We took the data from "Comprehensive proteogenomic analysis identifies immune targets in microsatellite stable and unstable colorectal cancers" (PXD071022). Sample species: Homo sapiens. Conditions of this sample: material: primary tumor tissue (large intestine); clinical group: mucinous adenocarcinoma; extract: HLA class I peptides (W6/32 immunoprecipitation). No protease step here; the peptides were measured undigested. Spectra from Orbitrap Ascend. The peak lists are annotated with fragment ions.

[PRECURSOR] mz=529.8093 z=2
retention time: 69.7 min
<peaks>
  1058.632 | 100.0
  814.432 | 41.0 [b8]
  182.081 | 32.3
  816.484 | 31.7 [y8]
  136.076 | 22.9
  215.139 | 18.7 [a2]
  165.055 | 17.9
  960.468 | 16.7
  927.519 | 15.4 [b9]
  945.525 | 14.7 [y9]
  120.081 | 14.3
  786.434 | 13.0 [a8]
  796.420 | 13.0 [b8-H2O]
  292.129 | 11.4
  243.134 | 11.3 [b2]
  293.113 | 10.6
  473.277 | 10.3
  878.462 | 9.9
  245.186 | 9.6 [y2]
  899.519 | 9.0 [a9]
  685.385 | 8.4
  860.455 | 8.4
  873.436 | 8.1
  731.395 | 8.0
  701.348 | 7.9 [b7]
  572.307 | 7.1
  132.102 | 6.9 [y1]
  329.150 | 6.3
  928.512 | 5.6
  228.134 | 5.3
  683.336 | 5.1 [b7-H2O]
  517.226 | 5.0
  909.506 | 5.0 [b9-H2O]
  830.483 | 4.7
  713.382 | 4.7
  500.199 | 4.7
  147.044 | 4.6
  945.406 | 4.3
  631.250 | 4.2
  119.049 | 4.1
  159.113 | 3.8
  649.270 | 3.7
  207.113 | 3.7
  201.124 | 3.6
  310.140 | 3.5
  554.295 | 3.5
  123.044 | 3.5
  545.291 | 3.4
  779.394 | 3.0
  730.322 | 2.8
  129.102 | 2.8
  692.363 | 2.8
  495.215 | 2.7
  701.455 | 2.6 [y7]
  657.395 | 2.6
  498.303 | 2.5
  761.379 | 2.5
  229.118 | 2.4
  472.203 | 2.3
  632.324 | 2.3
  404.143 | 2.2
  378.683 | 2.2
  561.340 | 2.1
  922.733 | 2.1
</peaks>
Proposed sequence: IEDGKGTILI, very strong
Theoretical neutral mass: 1057.6019 Da
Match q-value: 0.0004
Observed mass: 1057.604 Da
Likely also present: VSDKTLSFY, 2+, precursor 530.27. Ions: 182.081 y1, 329.150 y2, 731.395 b7, 873.436 y7, 878.462 b8, 960.468 y8